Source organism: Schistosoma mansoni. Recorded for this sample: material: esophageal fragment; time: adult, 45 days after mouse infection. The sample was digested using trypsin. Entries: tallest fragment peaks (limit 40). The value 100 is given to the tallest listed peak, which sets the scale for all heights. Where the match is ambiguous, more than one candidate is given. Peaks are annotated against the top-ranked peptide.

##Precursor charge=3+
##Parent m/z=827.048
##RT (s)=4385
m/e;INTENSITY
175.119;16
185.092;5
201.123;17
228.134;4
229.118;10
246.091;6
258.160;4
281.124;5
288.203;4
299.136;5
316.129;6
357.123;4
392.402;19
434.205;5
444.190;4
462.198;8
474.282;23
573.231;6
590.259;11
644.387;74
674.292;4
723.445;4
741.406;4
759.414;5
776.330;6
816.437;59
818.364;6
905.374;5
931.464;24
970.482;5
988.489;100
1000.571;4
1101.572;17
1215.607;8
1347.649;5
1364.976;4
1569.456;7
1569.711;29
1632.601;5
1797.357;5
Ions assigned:
ion	m/z
y1 +R	175.119
y2 +I	288.203
y3 +W	474.282
y5 +GI	644.387
y6 +N[Deamidated]	759.414
y7 +G	816.437
y8 +D	931.464
y9 +G	988.489
y10 +L	1101.572
y11 +N	1215.607
b2 +VE	229.118
b7	818.364
y9-H2O	970.482
a2	201.123
PS internal	185.092
NL internal	228.134
MN internal	246.091
PSN-H2O internal	281.124
PSN internal	299.136
WE internal	316.129
QWE internal	444.190
PSNY internal	462.198
PSNYQ internal	590.259
Proposed peptide: VEPSNYQWEMNLGDGN[Deamidated]GIWIR (confidence 99%)
PTMs: deamidation on N16; Molecular formula: C110H159N29O35S; Share of listed intensity explained: 78%; Bond coverage: 12 of 20; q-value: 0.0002; Neutral mass: 2478.122 Da; Residues whose order the peaks leave open: V1-E2, P3-Q7, W8-M10, G17-I18